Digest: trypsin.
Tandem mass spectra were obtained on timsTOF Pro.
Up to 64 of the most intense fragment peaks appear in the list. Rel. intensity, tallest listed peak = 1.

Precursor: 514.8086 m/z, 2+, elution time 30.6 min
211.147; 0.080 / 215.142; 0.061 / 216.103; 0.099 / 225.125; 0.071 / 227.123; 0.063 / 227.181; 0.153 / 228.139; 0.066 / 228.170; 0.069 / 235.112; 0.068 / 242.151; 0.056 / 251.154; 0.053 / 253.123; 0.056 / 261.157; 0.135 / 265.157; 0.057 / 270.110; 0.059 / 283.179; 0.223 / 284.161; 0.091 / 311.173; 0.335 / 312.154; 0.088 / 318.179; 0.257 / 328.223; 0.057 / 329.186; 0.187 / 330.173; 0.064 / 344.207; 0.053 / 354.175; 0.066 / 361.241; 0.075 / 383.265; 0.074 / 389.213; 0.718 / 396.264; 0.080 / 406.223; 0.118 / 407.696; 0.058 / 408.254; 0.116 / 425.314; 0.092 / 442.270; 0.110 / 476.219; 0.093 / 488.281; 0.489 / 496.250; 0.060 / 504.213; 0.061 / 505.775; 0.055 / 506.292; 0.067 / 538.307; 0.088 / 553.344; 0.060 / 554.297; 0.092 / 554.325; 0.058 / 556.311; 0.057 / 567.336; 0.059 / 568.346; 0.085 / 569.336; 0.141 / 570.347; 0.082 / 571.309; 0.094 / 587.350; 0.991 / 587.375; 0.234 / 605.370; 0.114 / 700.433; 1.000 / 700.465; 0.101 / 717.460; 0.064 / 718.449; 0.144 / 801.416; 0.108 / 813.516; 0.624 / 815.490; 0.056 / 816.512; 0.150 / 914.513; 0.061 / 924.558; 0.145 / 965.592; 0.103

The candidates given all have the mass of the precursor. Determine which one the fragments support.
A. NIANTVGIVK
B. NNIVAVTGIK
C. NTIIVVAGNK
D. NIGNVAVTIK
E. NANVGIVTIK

C, NTIIVVAGNK.

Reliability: almost certain, 99%
Annotated peaks: 261.157 -> y2+; 318.179 -> y3+; 389.213 -> y4+; 488.281 -> y5+; 587.350 -> y6+; 700.433 -> y7+; 813.516 -> y8+; 329.186 -> b3+; 442.270 -> b4+; 311.173 -> b3-H2O+; 312.154 -> b3-NH3+; 506.292 -> parent-NH3++; 328.223 -> internal TII; 383.265 -> internal IVVA; 425.314 -> internal IIVV